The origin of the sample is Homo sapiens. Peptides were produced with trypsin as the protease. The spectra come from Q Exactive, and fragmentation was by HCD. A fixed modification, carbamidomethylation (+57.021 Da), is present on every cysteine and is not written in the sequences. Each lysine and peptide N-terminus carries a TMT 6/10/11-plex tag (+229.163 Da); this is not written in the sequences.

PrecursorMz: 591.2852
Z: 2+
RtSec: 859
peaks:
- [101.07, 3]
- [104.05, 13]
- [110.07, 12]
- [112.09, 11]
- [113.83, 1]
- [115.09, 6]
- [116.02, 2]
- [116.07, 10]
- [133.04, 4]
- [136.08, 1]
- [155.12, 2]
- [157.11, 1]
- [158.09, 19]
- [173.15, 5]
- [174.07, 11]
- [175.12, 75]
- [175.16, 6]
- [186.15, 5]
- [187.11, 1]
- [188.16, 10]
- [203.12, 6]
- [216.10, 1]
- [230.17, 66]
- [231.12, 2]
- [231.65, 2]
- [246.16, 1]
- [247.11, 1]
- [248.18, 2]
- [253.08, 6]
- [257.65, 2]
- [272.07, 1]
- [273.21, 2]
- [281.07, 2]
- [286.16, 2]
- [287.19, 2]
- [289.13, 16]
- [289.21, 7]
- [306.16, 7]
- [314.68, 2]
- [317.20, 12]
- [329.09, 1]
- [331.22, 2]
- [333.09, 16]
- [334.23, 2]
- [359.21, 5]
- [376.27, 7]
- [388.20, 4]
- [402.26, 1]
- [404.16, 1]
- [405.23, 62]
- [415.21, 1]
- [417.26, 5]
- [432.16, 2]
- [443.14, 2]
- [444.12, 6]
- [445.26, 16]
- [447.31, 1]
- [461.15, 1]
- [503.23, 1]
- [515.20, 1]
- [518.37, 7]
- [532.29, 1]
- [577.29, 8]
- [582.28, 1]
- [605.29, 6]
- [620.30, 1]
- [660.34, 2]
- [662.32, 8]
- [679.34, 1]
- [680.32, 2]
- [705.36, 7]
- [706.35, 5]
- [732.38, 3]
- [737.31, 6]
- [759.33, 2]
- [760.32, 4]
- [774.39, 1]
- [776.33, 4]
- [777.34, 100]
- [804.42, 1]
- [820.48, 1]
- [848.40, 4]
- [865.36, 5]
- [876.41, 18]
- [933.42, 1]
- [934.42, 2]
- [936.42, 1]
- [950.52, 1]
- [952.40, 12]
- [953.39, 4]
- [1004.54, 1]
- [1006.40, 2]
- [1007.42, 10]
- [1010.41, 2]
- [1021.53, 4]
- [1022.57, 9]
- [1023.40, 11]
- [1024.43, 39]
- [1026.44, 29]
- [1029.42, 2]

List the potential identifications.
SQCGDVMR [99%]

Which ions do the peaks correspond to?
Q immonium at 101.07; M immonium at 104.05; R-NH3 immonium at 112.09; C(cam) immonium at 133.04; y1-H2O+ at 157.11; y1-NH3+ at 158.09; y1+ at 175.12; int. VM-CO at 203.12; intact tag at 230.17; int. VM at 231.12; y2-NH3+ at 289.13; a1+ at 289.21; y2+ at 306.16; b1+ at 317.20; int. CGD at 333.09; y3-NH3+ at 388.20; y3+ at 405.23; a2+ at 417.26; int. CGDV at 432.16; b2+ at 445.26; int. QCGD at 461.15; y4-NH3+ at 503.23; parent-H2O++ at 582.28; b3+ at 605.29; b4+ at 662.32; y6+ at 737.31; b5-H2O+ at 759.33; b5-NH3+ at 760.32; b5+ at 777.34; y7+ at 865.36; b6+ at 876.41

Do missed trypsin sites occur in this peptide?
It has none.

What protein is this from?
Myosin light chain 6B (MYL6B, P14649), residues 87 to 94 (not unique: other genes encoding it, 1).